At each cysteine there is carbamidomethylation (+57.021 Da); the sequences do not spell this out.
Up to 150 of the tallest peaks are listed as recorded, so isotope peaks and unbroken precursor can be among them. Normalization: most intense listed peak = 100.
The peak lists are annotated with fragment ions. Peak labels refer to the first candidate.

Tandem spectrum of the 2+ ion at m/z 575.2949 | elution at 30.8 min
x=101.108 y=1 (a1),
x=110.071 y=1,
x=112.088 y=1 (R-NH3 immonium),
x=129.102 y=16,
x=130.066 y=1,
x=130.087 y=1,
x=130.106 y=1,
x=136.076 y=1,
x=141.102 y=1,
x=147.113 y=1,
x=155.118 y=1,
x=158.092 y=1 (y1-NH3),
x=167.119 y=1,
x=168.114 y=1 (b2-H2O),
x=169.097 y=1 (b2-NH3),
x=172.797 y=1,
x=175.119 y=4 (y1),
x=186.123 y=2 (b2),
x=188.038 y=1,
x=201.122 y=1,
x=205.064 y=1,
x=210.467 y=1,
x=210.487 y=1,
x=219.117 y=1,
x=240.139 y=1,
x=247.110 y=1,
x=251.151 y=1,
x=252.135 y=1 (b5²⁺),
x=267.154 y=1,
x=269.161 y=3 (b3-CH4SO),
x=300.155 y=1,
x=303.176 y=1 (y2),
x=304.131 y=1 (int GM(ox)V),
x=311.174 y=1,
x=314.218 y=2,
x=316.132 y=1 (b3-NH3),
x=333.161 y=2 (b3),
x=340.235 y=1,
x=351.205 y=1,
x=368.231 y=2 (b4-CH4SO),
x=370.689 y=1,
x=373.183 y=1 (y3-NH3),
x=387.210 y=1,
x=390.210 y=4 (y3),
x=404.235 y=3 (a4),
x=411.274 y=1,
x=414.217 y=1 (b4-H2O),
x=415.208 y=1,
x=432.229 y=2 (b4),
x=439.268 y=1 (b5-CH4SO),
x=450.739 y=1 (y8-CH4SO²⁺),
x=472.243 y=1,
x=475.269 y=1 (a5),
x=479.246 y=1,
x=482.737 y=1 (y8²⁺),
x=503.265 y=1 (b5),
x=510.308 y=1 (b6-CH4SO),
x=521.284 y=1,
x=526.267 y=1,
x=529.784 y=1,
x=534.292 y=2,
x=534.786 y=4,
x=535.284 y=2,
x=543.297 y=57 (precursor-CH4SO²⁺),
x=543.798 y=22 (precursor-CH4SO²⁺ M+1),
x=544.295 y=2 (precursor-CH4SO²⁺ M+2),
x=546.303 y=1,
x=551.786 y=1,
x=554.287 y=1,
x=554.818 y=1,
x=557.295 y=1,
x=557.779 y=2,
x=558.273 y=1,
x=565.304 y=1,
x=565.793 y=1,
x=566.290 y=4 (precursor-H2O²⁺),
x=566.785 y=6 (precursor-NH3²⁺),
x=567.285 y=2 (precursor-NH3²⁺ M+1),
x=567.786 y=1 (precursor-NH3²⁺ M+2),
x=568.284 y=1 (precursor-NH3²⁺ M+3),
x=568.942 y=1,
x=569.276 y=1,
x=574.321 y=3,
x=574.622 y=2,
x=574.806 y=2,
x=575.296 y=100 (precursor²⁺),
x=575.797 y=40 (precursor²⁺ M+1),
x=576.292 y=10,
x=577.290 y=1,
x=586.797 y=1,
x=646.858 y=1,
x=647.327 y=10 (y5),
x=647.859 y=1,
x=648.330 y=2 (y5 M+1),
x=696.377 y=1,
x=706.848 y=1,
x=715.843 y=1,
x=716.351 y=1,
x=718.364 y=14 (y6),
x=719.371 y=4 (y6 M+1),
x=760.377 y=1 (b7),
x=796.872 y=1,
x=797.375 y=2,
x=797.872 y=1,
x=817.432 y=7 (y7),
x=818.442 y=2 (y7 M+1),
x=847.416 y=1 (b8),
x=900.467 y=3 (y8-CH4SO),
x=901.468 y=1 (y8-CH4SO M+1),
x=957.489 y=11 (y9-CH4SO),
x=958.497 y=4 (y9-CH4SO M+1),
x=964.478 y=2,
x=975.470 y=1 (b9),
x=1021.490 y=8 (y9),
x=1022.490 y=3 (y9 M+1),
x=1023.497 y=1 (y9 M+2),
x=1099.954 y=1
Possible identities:
1. KGM(ox)VAAWSQR | 99%
Chemical formula: C49H80N16O14S; Theoretical neutral mass: 1148.5761 Da; Explained intensity: 82%; Bonds covered: 8 of 9; Observed mass: 1148.575 Da; Order not shown by the fragments: A6-W7

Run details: This one is from Homo sapiens. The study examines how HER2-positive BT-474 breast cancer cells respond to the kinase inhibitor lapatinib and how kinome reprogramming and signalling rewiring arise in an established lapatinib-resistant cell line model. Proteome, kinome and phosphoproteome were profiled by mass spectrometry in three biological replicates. Experimental condition: material: cultured breast cancer cells. Enzymatic digestion was performed using trypsin. Fragmentation mode: HCD.